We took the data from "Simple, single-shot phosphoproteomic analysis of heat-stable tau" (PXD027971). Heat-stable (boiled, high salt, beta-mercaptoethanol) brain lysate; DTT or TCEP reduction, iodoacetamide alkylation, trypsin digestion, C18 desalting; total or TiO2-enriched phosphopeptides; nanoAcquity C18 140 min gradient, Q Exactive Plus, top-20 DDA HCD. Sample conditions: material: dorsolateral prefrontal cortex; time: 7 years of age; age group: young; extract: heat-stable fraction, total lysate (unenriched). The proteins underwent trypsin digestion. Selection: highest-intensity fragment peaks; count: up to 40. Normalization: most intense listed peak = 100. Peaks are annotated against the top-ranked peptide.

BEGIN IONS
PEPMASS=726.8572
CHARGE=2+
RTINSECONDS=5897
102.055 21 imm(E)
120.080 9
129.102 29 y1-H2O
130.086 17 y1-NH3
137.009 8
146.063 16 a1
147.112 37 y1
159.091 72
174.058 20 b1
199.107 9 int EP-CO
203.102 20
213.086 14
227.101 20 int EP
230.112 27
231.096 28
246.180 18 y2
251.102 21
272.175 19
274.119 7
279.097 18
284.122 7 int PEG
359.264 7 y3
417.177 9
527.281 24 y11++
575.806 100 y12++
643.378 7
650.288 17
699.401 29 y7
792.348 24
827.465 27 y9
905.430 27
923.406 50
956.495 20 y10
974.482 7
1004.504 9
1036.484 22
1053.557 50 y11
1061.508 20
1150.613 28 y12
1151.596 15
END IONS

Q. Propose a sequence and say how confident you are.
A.
* (+42.01)-MEPPEGAGPGEIVK (99%)

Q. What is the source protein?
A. Dysbindin domain-containing protein 1 (DBNDD1, F6X5B9, Macaca mulatta), residues 1 to 14.

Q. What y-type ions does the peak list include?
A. y1, y2, y3, y7, y9, y10, y11 and y12.

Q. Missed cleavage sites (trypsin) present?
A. No site was missed.

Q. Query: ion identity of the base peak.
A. The peak at m/z 575.806 is y12++: the last 12 residues (PPEGAGPGEIVK), charge 2+.